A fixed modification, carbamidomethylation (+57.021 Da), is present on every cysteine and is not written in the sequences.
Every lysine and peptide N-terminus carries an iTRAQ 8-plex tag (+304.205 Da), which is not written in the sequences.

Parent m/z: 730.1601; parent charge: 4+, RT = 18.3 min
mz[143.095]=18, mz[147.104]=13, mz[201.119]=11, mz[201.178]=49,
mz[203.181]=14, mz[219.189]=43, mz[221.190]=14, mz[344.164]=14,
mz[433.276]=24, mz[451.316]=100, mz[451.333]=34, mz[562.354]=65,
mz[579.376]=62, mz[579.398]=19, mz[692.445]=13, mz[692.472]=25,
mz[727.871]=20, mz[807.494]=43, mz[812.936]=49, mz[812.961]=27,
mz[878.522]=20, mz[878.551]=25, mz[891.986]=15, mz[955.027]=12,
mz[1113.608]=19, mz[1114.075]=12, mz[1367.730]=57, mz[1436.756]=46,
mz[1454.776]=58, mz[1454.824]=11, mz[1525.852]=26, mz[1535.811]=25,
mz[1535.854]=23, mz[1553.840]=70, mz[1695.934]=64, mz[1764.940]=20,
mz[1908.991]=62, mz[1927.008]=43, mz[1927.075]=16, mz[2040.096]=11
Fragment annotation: 433.276 -> b1, 451.316 -> y1, 562.354 -> y2-NH3, 579.376 -> y2, 692.472 -> y3, 727.871 -> b7²⁺, 807.494 -> y4, 812.936 -> b9²⁺, 878.522 -> y5, 891.986 -> b11²⁺, 1367.730 -> b6, 1436.756 -> b7-H2O, 1454.776 -> b7, 1525.852 -> a8, 1535.811 -> b8-H2O, 1553.840 -> b8, 1695.934 -> b10, 1764.940 -> b11-H2O, 1908.991 -> b13-H2O, 1927.008 -> b13, 2040.096 -> b14
Proposed peptides:
* QKEEEDSVAASSGLADLQK	99%
Modifications: only the fixed ones
Molecular formula: C103[13C]21H209N32[15N]3O44
Precursor mass error: +10.4 ppm
Matched intensity: 70%
Backbone bonds with an ion: 13 of 18
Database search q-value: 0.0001
Organism: Arachis hypogaea

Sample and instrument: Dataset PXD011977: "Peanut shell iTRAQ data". Organism(s): Arachis hypogaea. Sample conditions: run type: fraction series; material: shell; extract: high-pH reversed-phase peptide fraction; itraq channels: mixed treatment conditions. Digestion enzyme: trypsin. The peptides were measured on TripleTOF 5600.